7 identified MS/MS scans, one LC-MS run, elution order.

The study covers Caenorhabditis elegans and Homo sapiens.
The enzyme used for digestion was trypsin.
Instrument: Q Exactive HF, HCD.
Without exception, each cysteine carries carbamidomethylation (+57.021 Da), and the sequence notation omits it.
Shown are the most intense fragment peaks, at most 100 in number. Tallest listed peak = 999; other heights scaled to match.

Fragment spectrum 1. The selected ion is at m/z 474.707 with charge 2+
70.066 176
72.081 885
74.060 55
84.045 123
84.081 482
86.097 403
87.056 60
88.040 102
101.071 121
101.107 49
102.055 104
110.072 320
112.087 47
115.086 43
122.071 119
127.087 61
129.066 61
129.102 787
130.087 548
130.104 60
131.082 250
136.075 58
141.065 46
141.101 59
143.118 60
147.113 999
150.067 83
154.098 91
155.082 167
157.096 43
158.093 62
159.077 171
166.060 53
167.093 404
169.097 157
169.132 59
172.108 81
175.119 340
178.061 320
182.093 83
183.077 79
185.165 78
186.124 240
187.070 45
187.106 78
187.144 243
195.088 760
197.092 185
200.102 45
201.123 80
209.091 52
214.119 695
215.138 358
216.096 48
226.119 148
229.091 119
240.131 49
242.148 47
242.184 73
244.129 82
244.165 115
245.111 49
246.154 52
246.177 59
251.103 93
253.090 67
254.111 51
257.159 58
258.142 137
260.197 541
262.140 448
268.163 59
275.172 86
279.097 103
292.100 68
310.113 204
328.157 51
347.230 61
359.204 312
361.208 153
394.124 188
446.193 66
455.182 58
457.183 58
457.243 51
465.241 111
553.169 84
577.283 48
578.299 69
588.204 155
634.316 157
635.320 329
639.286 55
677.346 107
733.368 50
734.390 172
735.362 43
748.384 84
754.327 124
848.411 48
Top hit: GHDYDVDK (0.99)
Modifications: none
Residues whose order the peaks leave open: Y4-D5
Fragment annotation: 72.081 [imm(V)]; 84.081 [imm(K-NH3)]; 88.040 [imm(D)]; 101.107 [imm(K)]; 110.072 [imm(H)]; 129.102 [y1-H2O]; 130.087 [y1-NH3]; 130.104 [y1-H2O 13C]; 136.075 [imm(Y)]; 147.113 [y1]; 167.093 [a2]; 195.088 [b2]; 244.129 [y2-H2O]; 245.111 [y2-NH3]; 262.140 [y2]; 292.100 [b3-H2O]; 310.113 [b3]; 361.208 [y3]; 394.124 [int DYD]; 446.193 [y7++]; 588.204 [b5]; 754.327 [y6]

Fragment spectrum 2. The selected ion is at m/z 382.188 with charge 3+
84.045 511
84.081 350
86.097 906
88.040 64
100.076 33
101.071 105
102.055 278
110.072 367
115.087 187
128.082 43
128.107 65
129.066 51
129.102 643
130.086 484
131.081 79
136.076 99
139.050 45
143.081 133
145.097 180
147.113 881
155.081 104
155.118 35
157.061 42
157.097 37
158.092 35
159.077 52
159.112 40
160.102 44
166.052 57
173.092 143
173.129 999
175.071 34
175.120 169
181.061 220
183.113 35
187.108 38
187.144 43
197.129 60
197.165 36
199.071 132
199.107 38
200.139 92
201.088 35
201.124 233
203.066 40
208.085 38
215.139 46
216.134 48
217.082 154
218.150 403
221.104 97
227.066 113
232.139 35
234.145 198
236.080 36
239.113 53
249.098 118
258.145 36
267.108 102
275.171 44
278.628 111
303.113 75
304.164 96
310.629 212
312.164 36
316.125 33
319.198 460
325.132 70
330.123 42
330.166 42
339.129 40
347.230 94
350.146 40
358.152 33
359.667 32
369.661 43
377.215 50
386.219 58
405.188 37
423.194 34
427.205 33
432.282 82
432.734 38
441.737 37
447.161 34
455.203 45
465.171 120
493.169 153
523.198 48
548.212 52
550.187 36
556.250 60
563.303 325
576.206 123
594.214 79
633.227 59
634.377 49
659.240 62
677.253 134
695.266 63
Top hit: EDEHTTITAK (0.99)
Modifications: none
Residues whose order the peaks leave open: E1-E3
Fragment annotation: 84.045 [imm(E-H2O)]; 84.081 [imm(K-NH3)]; 86.097 [imm(L/I)]; 88.040 [imm(D)]; 102.055 [a1]; 110.072 [imm(H)]; 129.102 [y1-H2O]; 130.086 [y1-NH3]; 147.113 [y1]; 160.102 [y3++]; 200.139 [y2-H2O]; 201.124 [y2-NH3]; 217.082 [a2]; 218.150 [y2]; 227.066 [b2-H2O]; 319.198 [y3]; 377.215 [y7-H2O++]; 386.219 [y7++]; 432.282 [y4]; 441.737 [y8-H2O++]; 455.203 [b8-H2O++]; 493.169 [b4-H2O]; 594.214 [b5-H2O]; 634.377 [y6]; 695.266 [b6-H2O]

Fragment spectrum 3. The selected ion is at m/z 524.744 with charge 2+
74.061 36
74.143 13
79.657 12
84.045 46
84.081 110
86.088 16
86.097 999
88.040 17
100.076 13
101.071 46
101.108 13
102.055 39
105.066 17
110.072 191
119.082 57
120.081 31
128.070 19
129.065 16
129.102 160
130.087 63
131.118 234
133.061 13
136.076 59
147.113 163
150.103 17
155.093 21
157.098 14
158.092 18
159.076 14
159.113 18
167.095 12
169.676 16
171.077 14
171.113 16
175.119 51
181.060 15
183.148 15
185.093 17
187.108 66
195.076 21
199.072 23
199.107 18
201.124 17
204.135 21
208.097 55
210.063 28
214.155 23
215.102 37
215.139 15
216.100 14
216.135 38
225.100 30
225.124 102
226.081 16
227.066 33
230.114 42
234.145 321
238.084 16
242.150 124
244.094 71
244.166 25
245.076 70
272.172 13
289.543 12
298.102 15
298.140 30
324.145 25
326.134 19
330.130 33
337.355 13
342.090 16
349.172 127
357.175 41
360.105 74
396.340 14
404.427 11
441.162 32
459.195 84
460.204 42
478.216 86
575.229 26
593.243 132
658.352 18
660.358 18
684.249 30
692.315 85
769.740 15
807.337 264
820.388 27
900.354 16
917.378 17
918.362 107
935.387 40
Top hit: IQDVDEDSK (0.99)
Modifications: none
Residues whose order the peaks leave open: none
Fragment annotation: 84.045 [imm(E-H2O)]; 84.081 [imm(K-NH3)]; 86.097 [imm(L/I)]; 88.040 [imm(D)]; 101.071 [imm(Q)]; 101.108 [imm(K)]; 102.055 [imm(E)]; 129.102 [y1-H2O]; 130.087 [y1-NH3]; 147.113 [y1]; 187.108 [int DV-CO]; 214.155 [a2]; 215.102 [int DV]; 216.135 [y2-H2O]; 225.124 [b2-NH3]; 227.066 [int DE-H2O]; 234.145 [y2]; 242.150 [b2]; 244.094 [int QD]; 245.076 [int DE]; 330.130 [int DVD]; 349.172 [y3]; 357.175 [b3]; 360.105 [int DED]; 459.195 [y8-H2O++]; 460.204 [y4-H2O]; 478.216 [y4]; 575.229 [y5-H2O]; 593.243 [y5]; 692.315 [y6]; 807.337 [y7]; 917.378 [y8-H2O]; 918.362 [y8-NH3]; 935.387 [y8]

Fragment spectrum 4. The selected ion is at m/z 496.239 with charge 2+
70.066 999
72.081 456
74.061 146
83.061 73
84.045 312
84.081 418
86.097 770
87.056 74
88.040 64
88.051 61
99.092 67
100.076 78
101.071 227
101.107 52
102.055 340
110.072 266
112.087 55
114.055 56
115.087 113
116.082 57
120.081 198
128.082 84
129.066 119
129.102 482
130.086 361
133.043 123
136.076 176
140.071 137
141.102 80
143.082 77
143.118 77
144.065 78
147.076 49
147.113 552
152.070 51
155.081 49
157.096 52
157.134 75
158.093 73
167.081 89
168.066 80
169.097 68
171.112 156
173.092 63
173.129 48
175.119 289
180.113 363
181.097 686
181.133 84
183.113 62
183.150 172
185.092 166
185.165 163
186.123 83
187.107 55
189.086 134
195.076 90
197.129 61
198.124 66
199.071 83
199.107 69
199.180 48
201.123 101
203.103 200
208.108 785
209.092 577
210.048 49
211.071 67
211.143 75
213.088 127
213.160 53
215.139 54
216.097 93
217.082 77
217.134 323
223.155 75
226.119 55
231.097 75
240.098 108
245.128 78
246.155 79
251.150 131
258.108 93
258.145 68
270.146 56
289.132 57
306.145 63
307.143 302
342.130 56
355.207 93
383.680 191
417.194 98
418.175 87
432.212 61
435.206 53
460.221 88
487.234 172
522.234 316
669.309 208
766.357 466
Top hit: QPPFSQCK (0.99)
Modifications: only the fixed ones
Residues whose order the peaks leave open: none
Fragment annotation: 70.066 [imm(P)]; 84.045 [imm(Q-NH3)]; 84.081 [imm(K-NH3)]; 101.071 [a1]; 101.107 [imm(K)]; 120.081 [imm(F)]; 129.102 [y1-H2O]; 130.086 [y1-NH3]; 133.043 [imm(C(cam))]; 147.113 [y1]; 198.124 [a2]; 208.108 [b2-H2O]; 209.092 [b2-NH3]; 226.119 [b2]; 289.132 [y2-H2O]; 306.145 [b3-NH3]; 307.143 [y2]; 383.680 [y6++]; 417.194 [y3-H2O]; 418.175 [y3-NH3]; 432.212 [y7++]; 435.206 [y3]; 460.221 [int PFSQ]; 487.234 [p-H2O++]; 522.234 [y4]; 669.309 [y5]; 766.357 [y6]

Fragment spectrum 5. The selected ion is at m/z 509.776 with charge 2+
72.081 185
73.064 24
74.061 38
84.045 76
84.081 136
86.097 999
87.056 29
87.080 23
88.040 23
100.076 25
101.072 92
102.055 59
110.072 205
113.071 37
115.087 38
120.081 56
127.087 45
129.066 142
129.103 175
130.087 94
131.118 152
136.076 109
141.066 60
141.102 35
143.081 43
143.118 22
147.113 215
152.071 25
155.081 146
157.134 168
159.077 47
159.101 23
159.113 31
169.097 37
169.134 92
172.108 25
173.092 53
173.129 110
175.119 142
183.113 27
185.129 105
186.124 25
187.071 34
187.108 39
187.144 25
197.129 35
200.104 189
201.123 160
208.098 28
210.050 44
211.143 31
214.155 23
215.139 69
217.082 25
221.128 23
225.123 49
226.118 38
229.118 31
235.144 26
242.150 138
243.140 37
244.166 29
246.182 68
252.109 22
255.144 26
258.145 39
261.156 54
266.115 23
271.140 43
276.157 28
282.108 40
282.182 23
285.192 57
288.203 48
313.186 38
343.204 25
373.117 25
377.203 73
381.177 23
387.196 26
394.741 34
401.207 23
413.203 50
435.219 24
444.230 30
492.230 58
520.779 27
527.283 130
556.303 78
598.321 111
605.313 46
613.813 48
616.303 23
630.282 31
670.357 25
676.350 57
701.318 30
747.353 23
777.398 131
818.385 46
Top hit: LQTALDTEK (0.99)
Modifications: none
Residues whose order the peaks leave open: L1-Q2
Fragment annotation: 74.061 [imm(T)]; 84.045 [imm(E-H2O)]; 84.081 [imm(K-NH3)]; 86.097 [imm(L/I)]; 88.040 [imm(D)]; 101.072 [imm(Q)]; 102.055 [imm(E)]; 129.103 [y1-H2O]; 130.087 [y1-NH3]; 147.113 [y1]; 214.155 [a2]; 225.123 [b2-NH3]; 242.150 [b2]; 258.145 [y2-H2O]; 276.157 [y2]; 377.203 [y3]; 401.207 [int TALD]; 444.230 [y8-H2O++]; 492.230 [y4]; 605.313 [y5]; 676.350 [y6]; 777.398 [y7]

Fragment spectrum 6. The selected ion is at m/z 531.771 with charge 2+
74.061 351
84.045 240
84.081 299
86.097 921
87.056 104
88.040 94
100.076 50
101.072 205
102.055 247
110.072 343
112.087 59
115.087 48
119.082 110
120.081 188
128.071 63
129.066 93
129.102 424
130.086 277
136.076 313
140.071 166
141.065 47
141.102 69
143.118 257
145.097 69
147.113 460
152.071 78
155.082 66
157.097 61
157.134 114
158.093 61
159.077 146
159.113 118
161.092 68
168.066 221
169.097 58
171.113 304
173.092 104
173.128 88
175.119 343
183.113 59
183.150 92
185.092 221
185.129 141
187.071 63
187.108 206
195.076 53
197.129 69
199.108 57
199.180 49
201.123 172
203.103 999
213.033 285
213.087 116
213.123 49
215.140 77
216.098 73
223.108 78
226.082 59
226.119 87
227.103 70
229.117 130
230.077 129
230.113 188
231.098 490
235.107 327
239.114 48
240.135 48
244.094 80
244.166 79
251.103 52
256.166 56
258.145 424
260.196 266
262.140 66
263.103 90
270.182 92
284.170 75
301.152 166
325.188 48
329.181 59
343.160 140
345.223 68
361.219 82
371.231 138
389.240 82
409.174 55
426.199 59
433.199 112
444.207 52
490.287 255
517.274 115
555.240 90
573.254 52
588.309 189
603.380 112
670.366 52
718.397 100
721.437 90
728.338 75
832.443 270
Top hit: TENDITELK (0.99)
Modifications: none
Residues whose order the peaks leave open: T1-E2
Fragment annotation: 74.061 [a1]; 84.045 [imm(E-H2O)]; 84.081 [imm(K-NH3)]; 86.097 [imm(L/I)]; 87.056 [imm(N)]; 88.040 [imm(D)]; 102.055 [imm(E)]; 129.102 [y1-H2O]; 130.086 [y1-NH3]; 147.113 [y1]; 203.103 [a2]; 213.087 [b2-H2O]; 231.098 [b2]; 260.196 [y2]; 343.160 [int NDI]; 371.231 [y3-H2O]; 389.240 [y3]; 444.207 [int NDIT]; 490.287 [y4]; 555.240 [b5-H2O]; 573.254 [b5]; 603.380 [y5]; 718.397 [y6]; 832.443 [y7]

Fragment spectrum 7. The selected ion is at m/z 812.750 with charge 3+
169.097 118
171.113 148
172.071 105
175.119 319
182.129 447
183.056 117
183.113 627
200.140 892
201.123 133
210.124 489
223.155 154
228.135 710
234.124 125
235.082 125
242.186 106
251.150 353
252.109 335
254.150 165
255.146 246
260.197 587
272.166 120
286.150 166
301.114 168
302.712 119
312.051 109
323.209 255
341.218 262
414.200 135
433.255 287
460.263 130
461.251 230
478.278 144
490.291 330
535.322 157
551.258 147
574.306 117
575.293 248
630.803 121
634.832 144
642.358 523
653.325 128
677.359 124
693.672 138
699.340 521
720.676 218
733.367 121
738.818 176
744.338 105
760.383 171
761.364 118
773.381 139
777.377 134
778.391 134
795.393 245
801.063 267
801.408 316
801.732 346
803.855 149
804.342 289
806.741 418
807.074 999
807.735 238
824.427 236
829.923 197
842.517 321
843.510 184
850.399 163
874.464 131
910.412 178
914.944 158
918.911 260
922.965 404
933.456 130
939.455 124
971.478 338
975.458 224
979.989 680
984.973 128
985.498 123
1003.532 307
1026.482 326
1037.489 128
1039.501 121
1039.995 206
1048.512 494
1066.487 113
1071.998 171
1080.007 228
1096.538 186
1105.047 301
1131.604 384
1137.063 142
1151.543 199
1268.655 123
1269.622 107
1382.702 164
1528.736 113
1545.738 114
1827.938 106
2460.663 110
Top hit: QVIHNGEIYNHQELRDTELK (0.99)
Modifications: none
Residues whose order the peaks leave open: Q1-V2, G6-E7, E13-D16, T17-E18, L19-K20
Fragment annotation: 172.071 [int NG]; 200.140 [a2]; 210.124 [b2-H2O]; 223.155 [int IH-CO]; 228.135 [b2]; 242.186 [y2-H2O]; 251.150 [int IH]; 252.109 [int HN]; 260.197 [y2]; 301.114 [int NGE]; 323.209 [b3-H2O]; 341.218 [b3]; 414.200 [int NGEI]; 460.263 [b4-H2O]; 461.251 [b4-NH3]; 478.278 [b4]; 490.291 [y4]; 574.306 [b5-H2O]; 575.293 [b5-NH3]; 634.832 [y10++]; 653.325 [b11++]; 699.340 [y17+++]; 760.383 [b7-H2O]; 761.364 [b7-NH3]; 773.381 [y12++]; 778.391 [b7]; 806.741 [p-H2O+++]; 807.074 [p-NH3+++]; 829.923 [y13++]; 922.965 [y15++]; 971.478 [y16-NH3++]; 979.989 [y16++]; 1003.532 [y8]; 1037.489 [b9-NH3]; 1039.501 [y17-H2O++]; 1039.995 [y17-NH3++]; 1048.512 [y17++]; 1080.007 [b18-H2O++]; 1096.538 [y18-NH3++]; 1105.047 [y18++]; 1131.604 [y9]; 1137.063 [b19-NH3++]; 1151.543 [b10-NH3]; 1268.655 [y10]; 1382.702 [y11]; 1528.736 [y12-NH3]; 1545.738 [y12]